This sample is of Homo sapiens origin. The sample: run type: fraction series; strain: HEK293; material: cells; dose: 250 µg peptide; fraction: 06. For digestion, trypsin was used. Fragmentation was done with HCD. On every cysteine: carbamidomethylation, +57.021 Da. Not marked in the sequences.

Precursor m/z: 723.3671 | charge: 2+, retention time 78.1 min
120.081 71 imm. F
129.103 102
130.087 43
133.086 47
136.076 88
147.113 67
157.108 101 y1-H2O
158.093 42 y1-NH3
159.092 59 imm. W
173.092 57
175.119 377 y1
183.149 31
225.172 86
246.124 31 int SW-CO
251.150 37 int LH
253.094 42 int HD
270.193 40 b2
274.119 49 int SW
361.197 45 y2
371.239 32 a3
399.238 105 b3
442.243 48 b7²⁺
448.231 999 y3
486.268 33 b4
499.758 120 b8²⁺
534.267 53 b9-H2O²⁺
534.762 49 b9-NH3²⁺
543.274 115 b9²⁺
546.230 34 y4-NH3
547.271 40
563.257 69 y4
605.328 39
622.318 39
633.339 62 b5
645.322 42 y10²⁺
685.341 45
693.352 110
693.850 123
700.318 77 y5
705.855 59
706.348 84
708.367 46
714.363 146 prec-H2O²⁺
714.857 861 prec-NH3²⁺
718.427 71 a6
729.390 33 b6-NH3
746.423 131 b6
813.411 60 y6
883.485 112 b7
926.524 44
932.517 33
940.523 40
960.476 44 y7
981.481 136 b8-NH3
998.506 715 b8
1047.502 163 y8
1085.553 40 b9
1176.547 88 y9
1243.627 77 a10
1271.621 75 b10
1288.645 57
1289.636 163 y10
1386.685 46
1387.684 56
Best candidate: RLESFLHDSWR (confidence 99%)
Modifications: none
Elemental formula: C65H96N20O18
Calculated monoisotopic mass: 1444.7211 Da
Error: -1.0 ppm
Precursor neutral mass: 1444.720 Da